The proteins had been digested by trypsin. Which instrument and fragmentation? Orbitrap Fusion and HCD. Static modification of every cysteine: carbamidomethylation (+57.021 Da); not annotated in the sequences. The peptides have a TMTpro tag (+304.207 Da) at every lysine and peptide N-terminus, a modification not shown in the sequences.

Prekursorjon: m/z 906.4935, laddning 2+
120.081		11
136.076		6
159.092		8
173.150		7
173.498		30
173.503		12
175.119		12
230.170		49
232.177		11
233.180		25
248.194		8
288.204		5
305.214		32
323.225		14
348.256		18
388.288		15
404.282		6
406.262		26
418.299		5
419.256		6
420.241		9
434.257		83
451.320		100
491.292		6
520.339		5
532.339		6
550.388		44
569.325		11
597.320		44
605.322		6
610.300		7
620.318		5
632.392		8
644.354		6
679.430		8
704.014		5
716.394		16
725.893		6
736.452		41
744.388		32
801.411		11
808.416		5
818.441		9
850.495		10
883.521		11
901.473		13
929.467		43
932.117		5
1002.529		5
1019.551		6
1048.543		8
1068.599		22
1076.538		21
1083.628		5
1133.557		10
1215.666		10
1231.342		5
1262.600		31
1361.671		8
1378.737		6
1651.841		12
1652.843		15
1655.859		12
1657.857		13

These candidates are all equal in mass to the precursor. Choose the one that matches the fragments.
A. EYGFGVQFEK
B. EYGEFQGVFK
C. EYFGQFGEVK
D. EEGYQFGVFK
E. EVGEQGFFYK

C (EYFGQFGEVK).

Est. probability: 99%
Interpreted peaks: y1+ 451.320, b1+ 434.257, y2+ 550.388, b2+ 597.320, b5+ 929.467, y4+ 736.452, b3+ 744.388, whole tag 305.214, b8+ 1262.600, a1+ 406.262, y7+ 1068.599, b6+ 1076.538, a3+ 716.394, a5+ 901.473, b4+ 801.411, y5+ 883.521, a2+ 569.325, immonium F 120.081, y8+ 1215.666, b7+ 1133.557, a6+ 1048.543, b9+ 1361.671, y3+ 679.430, y9+ 1378.737, immonium Y 136.076